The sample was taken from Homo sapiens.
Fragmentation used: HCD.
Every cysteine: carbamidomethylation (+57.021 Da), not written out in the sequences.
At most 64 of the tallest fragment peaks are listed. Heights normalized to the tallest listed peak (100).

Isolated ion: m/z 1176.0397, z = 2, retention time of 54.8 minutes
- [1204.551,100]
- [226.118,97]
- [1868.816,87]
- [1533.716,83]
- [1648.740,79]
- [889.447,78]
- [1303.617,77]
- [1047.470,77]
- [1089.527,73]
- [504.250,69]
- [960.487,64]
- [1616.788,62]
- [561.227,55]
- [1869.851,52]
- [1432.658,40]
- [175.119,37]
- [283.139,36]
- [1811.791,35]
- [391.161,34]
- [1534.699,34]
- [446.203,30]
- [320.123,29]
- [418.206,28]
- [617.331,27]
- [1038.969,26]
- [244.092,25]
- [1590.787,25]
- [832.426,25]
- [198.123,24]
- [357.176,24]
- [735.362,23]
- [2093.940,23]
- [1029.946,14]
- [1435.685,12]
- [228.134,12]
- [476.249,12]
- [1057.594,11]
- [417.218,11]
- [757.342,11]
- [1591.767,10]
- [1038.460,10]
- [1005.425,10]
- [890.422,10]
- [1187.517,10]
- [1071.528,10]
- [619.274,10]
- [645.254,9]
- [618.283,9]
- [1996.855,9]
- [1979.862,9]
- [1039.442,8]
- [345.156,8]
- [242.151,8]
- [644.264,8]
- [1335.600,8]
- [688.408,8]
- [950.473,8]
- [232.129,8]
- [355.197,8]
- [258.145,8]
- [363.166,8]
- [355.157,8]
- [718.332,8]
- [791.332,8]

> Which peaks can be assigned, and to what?
y1 at 175.119, y4 at 417.218, y5 at 504.250, y6 at 617.331, y8 at 832.426, y9 at 889.447, y10 at 960.487, y11 at 1089.527, y12 at 1204.551, y13 at 1303.617, y14 at 1432.658, y15 at 1533.716, y16 at 1648.740, y17 at 1811.791, y18 at 1868.816, y19 at 1996.855, y20 at 2093.940, y20 2+ at 1047.470, b3 at 258.145, b4 at 355.197, y11-H2O at 1071.528, y12-NH3 at 1187.517, y19-NH3 at 1979.862, y20-H2O 2+ at 1038.460, y20-NH3 2+ at 1038.969, internal PQ-CO at 198.123, internal PQ at 226.118, internal QL at 242.151, internal PQG at 283.139, internal PQGY at 446.203, internal PQGYD at 561.227

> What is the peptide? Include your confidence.
SGLPQGYDTEVDEAGSQLSGGQR - confident